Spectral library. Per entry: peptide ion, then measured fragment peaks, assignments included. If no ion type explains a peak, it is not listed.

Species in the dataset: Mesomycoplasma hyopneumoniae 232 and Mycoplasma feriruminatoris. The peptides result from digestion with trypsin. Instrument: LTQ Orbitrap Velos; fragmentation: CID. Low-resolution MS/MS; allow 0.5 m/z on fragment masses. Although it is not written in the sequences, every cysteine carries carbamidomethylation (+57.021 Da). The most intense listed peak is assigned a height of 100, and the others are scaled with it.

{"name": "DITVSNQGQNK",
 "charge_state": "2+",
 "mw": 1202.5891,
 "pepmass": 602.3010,
 "productMz": [201.15,229.10,261.18,312.13,330.23,411.22,446.31,479.39,488.31,544.85,688.42,689.43,740.38,758.37,759.38,775.39,776.38,874.44,875.56,943.49,975.50,976.48],
 "relInt": [15,7,7,28,13,27,13,12,51,9,15,5,9,15,6,100,31,20,7,5,22,7],
 "ion": ["a2","b2","y2","b3-H2O","b3","b4-H2O","y4","y9-H2O++","y9++","y10++","y6","y6 iso1","b7-H2O","b7","b7 iso1","y7","y7 iso1","y8","y8 iso1","b9","y9","y9 iso1"]}
Confidence in the match: 0.99